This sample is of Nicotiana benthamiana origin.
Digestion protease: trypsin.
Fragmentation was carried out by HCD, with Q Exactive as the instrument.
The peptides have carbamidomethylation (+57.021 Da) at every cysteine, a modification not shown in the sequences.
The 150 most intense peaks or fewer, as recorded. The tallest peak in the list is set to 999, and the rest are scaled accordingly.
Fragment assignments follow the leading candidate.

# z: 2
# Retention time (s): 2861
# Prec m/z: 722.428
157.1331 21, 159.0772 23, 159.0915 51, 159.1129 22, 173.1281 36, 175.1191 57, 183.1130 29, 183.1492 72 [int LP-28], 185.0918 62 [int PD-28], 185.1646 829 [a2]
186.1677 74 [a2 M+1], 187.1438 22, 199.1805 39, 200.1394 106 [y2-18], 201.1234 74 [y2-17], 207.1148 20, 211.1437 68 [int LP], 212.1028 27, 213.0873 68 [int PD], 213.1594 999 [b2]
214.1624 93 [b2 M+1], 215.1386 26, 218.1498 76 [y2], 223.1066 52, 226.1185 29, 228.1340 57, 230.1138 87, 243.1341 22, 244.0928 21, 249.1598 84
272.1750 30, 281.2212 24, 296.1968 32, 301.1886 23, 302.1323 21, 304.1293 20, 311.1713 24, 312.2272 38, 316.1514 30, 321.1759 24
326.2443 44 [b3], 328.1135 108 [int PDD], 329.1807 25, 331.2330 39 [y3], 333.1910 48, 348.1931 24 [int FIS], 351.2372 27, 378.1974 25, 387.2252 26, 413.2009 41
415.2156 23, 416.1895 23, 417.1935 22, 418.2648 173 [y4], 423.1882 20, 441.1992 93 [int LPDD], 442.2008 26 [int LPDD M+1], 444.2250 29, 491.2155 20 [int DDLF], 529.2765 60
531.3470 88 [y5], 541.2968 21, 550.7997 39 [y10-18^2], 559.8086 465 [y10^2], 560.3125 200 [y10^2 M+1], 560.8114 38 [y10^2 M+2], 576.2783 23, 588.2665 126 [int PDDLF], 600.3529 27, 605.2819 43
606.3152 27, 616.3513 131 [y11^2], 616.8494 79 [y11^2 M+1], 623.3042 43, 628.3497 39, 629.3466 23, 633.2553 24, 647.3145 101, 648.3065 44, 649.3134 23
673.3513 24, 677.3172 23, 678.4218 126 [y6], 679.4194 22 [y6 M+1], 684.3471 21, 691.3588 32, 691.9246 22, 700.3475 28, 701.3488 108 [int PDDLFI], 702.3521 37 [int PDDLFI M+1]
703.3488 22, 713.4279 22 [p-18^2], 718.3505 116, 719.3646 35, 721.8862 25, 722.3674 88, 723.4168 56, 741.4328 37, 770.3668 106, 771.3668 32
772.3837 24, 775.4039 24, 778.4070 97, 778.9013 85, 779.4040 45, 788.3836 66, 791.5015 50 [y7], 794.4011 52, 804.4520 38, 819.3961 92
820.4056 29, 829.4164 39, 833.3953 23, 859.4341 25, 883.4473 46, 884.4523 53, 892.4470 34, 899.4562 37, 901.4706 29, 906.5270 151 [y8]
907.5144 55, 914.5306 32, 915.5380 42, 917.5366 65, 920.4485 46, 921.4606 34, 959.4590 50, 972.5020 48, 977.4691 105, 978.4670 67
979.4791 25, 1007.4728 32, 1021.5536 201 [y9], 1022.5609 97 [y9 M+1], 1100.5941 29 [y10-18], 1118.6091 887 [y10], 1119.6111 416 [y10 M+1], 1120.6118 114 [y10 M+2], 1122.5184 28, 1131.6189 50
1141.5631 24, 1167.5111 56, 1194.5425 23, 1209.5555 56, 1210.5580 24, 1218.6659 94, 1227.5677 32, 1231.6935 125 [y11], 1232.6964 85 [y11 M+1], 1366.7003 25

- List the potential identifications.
  1. LVLPDDLFISIAK | 0.99

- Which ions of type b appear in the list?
  b2 and b3.

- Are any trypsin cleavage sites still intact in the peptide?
  None were missed.

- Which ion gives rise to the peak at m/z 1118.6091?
  m/z 1118.6091 represents y10, namely the last 10 residues (PDDLFISIAK), charge 1+.